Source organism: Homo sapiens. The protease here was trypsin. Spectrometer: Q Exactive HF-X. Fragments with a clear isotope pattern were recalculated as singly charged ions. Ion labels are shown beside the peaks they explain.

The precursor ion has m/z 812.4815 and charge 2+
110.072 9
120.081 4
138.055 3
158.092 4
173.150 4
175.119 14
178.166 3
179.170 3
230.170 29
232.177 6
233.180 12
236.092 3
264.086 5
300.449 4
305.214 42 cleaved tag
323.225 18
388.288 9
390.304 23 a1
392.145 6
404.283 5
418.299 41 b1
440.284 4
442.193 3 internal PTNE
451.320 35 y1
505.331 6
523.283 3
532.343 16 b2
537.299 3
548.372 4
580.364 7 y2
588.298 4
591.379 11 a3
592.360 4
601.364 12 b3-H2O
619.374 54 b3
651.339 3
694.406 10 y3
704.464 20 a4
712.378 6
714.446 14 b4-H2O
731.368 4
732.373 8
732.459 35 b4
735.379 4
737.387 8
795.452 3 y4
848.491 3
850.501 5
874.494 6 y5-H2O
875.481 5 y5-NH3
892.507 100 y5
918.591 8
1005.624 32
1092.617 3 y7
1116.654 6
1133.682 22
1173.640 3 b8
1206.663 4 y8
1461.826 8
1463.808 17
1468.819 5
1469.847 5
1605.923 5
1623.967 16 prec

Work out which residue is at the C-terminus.
K, that is, lysine.

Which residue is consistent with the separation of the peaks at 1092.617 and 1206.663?
The distance between the peaks is 114.046, which fits the residue mass of asparagine (N), 114.043.

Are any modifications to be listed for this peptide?
Yes, this peptide has a TMTpro tag on the N-terminus and a TMTpro tag on K9.

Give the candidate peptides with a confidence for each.
1. [TMTpro]-INSIPTNEK[TMTpro]: 0.99

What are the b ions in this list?
b1, b2, b3, b4 and b8.

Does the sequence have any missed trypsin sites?
No missed cleavages.

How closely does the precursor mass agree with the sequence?
m/z calculated: 812.4817. Resulting error: -0.3 ppm.